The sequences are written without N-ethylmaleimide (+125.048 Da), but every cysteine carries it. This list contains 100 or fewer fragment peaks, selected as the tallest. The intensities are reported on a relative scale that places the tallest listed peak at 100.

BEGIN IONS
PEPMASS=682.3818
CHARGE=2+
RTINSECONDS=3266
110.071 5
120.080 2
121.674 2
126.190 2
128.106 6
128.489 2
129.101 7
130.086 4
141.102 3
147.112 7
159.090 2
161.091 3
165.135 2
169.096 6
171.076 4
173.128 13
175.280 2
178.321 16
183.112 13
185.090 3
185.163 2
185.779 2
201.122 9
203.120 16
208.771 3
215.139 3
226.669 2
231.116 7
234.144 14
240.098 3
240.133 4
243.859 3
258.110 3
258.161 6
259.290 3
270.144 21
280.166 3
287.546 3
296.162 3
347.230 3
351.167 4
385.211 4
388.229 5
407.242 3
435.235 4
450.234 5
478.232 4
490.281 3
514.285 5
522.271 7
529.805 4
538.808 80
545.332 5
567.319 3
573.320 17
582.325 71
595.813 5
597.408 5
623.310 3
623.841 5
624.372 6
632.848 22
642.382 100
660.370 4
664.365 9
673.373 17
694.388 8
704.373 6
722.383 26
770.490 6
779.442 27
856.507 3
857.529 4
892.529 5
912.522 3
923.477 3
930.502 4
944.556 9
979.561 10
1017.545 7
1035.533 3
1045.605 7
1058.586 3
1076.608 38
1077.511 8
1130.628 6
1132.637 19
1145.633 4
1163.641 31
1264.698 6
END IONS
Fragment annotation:
  147.112 y1
  234.144 y2
  347.230 y3
  545.332 y5
  642.382 y6
  779.442 y7
  892.529 y8
  979.561 y9
  490.281 y9++
  1076.608 y10
  538.808 y10++
  1163.641 y11
  582.325 y11++
  1264.698 y12
  632.848 y12++
  201.122 b2
  385.211 b4
  722.383 b7
  1017.545 b10
  1130.628 b11
  129.101 y1-H2O
  130.086 y1-NH3
  624.372 y6-H2O
  1058.586 y10-H2O
  529.805 y10-H2O++
  1145.633 y11-H2O
  573.320 y11-H2O++
  623.841 y12-H2O++
  183.112 b2-H2O
  270.144 b3-H2O
  567.319 b6-H2O
  704.373 b7-H2O
  173.128 a2
  694.388 a7
  673.373 precursor-H2O++
  215.139 internal TL
  296.162 internal PPT
  435.235 internal PSLH
  110.071 immonium H
Hits:
  VTSPSLHPPTLSK - 0.99
Mods: none
Molecular formula: C61H102N16O19
Calculated mass: 1362.7507 Da
Backbone bonds with an ion: 11 of 12
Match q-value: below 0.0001
Order not shown by the fragments: P9-T10

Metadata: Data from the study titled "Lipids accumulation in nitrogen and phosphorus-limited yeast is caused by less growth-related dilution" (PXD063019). Species in the dataset: Yarrowia lipolytica and Rhodotorula toruloides. Sample conditions: strain: IFO0880; material: cells; method: label-free data-dependent acquisition, Orbitrap Fusion Lumos. The digesting enzyme was trypsin. The experiment used HCD for fragmentation.